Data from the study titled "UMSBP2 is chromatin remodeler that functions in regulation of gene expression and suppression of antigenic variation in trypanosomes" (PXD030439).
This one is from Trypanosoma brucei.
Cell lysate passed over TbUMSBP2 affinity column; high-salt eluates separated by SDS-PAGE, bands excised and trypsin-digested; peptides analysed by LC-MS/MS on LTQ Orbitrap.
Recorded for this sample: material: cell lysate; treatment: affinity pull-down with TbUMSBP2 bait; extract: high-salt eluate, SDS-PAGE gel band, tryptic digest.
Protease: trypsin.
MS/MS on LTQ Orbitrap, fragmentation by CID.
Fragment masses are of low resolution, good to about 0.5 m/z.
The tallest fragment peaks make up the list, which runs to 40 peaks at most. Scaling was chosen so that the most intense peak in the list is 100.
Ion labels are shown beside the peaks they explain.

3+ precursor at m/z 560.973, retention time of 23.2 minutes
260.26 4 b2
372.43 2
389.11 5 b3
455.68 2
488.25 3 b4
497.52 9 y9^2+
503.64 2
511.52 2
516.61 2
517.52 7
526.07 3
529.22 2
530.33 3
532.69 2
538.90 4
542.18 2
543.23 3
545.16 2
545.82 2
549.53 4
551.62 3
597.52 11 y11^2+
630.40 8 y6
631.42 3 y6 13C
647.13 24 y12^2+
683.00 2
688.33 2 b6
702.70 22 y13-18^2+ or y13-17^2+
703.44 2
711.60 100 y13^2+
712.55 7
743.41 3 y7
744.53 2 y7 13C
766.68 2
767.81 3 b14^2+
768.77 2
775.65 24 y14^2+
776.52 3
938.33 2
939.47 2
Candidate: MKEVAESYLGKQVAK [almost certain, 99%]
PTMs: none; Elemental formula: C74H125N19O23S; Calculated monoisotopic mass: 1679.8916 Da; Explained intensity: 77%; Cleavages seen: 8 of 14; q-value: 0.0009; Taxon: Trypanosoma brucei; Order not shown by the fragments: A5-E6, S7-Y8, G10-A14